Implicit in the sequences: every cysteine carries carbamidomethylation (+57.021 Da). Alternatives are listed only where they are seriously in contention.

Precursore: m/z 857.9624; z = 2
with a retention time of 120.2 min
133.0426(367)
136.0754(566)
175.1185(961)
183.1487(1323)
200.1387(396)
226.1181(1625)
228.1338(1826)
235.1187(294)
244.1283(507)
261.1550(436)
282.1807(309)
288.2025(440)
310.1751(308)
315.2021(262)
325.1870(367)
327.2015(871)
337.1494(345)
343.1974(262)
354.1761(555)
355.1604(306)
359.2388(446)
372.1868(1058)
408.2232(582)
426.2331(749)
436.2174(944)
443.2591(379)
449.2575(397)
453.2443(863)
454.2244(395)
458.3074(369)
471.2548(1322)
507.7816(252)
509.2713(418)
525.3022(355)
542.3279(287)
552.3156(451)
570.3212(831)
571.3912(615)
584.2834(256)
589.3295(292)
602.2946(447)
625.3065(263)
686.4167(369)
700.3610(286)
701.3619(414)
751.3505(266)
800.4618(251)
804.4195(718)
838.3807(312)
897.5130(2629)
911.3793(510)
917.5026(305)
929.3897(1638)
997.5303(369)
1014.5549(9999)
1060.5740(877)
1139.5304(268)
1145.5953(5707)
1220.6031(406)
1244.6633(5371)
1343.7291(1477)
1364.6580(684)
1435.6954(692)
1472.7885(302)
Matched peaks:
175.12  y_1
288.20  y_2
359.24  y_3
589.33  y_5
804.42  y_7
917.50  y_8
1014.55  y_9
507.78  y_9++
1145.60  y_10
1244.66  y_11
1343.73  y_12
244.13  b_3
372.19  b_4
471.25  b_5
570.32  b_6
701.36  b_7
700.36  y_6-NH3
997.53  y_9-NH3
226.12  b_3-H2O
354.18  b_4-H2O
355.16  b_4-NH3
453.24  b_5-H2O
454.22  b_5-NH3
552.32  b_6-H2O
443.26  a_5
542.33  a_6
200.14  int VQ-CO
228.13  int VQ
327.20  int VQV
426.23  int PISQ
Proposed peptides:
- GSVQVVMPISQTEALR [0.99]
Mods: none
Formula: C73H127N21O24S
Calculated mass: 1713.9084 Da
Explained intensity: 68%
Bonds covered: 11 of 15
Observed mass: 1713.910 Da

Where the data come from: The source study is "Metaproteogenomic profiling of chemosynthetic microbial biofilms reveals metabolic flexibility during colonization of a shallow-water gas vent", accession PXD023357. The sample: organism: microbial mat metagenome (Epsilon- and Gammaproteobacteria); material: filamentous microbial biofilm; setting: shallow-water marine gas vent, about 3 m depth; extract: total protein, Laemmli buffer and urea, in-gel trypsin digest; method: label-free nanoLC-MS/MS, C18, Q Exactive HF, data-dependent acquisition. Digested with trypsin.